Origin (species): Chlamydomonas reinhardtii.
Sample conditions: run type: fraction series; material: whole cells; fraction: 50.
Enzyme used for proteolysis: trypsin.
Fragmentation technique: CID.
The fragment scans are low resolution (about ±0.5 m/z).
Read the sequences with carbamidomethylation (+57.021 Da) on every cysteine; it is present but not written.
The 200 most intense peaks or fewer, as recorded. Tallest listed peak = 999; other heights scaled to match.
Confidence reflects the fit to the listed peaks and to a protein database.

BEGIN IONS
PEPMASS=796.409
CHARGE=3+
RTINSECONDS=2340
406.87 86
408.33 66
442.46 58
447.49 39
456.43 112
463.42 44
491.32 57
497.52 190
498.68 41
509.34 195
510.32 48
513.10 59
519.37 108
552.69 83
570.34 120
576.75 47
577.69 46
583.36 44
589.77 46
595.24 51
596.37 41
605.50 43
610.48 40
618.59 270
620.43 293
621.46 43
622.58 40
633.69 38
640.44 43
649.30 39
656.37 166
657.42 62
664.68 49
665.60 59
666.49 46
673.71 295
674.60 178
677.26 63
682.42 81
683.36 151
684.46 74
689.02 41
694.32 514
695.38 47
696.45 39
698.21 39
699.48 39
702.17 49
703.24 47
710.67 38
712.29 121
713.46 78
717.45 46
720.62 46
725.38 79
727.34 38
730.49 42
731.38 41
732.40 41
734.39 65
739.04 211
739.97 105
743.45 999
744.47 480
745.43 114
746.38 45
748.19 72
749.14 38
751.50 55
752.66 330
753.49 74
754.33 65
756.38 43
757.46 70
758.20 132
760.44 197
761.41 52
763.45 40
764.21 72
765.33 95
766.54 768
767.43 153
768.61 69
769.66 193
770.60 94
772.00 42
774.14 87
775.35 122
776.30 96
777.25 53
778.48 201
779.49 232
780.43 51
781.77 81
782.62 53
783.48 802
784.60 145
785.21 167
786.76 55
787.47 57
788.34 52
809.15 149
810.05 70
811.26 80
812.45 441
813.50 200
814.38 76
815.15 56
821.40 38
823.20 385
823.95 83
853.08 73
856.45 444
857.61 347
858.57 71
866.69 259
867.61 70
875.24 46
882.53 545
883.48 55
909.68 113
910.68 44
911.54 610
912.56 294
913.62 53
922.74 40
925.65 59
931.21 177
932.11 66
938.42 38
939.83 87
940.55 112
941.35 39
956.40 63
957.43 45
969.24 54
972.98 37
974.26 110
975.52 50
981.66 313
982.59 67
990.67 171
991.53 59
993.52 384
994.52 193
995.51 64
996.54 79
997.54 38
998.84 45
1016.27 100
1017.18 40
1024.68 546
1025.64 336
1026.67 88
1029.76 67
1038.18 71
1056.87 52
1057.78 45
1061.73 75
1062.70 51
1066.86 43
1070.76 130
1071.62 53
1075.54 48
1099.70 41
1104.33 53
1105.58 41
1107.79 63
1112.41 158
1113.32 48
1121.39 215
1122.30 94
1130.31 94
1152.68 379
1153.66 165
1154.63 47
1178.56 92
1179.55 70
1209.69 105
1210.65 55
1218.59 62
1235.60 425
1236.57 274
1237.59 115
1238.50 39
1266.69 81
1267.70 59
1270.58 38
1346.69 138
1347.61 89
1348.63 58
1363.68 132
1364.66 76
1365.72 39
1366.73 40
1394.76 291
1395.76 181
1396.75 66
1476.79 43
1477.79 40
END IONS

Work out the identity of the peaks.
509.34 y4, 656.37 y5, 743.45 y6, 856.45 y7, 993.52 y8, 497.52 y8(2+), 1178.56 y10, 1235.60 y11, 618.59 y11(2+), 1363.68 y12, 682.42 y12(2+), 1476.79 y13, 739.04 y13(2+), 909.68 y16(2+), 974.26 y17(2+), 570.34 b5, 683.36 b6, 812.45 b7, 911.54 b8, 456.43 b8(2+), 1024.68 b9, 1152.68 b10, 1209.69 b11, 1266.69 b12, 1394.76 b13, 766.54 b14(2+), 823.20 b15(2+), 866.69 b16(2+), 990.67 b18(2+), 1070.76 b19(2+), 725.38 y6-H2O, 975.52 y8-H2O, 1346.69 y12-NH3, 931.21 b17-H2O(2+), 981.66 b18-H2O(2+), 510.32 y4+i, 657.42 y5+i, 684.46 b6+i, 744.47 y6+i, 813.50 b7+i, 912.56 b8+i, 994.52 y8+i, 1025.64 b9+i, 1153.66 b10+i, 1179.55 y10+i, 1210.65 b11+i, 1236.57 y11+i, 1267.70 b12+i, 1347.61 y12-NH3+i, 1364.66 y12+i, 1395.76 b13+i, 1477.79 y13+i

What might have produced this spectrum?
1) VGRQELEVIQGGQHISFTCTK (0.99)